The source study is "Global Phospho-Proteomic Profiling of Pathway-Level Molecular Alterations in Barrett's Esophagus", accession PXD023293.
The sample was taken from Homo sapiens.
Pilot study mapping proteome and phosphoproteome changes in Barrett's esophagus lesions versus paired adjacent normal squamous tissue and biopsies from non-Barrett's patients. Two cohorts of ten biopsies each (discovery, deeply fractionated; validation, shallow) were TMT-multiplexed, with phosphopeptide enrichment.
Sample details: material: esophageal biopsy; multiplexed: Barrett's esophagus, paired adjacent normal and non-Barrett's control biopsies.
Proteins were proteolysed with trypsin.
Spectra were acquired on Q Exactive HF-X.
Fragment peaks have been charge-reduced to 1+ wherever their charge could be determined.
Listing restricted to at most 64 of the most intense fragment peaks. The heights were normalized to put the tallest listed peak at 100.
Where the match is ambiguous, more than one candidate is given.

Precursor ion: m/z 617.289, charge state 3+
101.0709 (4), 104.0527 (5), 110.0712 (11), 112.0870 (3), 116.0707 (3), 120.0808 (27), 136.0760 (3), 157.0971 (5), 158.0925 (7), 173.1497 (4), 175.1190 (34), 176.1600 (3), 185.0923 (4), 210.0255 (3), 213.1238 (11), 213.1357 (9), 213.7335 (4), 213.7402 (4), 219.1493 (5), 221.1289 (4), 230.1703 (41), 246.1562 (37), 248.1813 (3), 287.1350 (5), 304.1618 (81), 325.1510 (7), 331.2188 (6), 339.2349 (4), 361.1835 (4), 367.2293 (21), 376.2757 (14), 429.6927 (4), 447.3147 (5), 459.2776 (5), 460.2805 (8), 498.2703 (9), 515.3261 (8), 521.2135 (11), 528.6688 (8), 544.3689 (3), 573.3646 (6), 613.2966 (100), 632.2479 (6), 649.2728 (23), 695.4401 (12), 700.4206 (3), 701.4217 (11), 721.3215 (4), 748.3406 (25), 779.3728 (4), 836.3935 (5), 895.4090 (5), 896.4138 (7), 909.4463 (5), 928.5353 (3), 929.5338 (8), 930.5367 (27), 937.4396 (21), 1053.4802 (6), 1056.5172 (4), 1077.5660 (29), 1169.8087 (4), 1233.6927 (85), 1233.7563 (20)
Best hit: [TMT6plex]-HMDPSGTFVQC[Carbamidomethyl]DAR
Match probability: 99%
Competing matches: none found
Formula: C74[13C]4H121N22[15N]O25S2 | Monoisotopic mass: 1848.8450 Da | Share of listed intensity explained: 49% | Bonds covered: 11 of 13 | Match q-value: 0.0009 | Protein match: Proteasome subunit alpha type-5 (PSMA5, P28066) | Protein's organism: Homo sapiens | Observed mass: 1848.845 Da | Residues whose order the peaks leave open: P4-S5, G6-T7
Annotated peaks: 101.0709 imm Q, 104.0527 imm M, 110.0712 imm H, 112.0870 imm R-NH3, 120.0808 imm F, 157.0971 int(PS-CO), 158.0925 y1-NH3, 175.1190 y1, 185.0923 int(PS), 230.1703 cleaved tag, 246.1562 y2, 339.2349 a1, 361.1835 y3, 367.2293 b1, 498.2703 b2, 521.2135 y4, 613.2966 b3, 632.2479 y5-NH3, 649.2728 y5, 748.3406 y6, 779.3728 b5-H2O, 836.3935 b6-H2O, 895.4090 y7, 937.4396 b7-H2O, 1053.4802 y9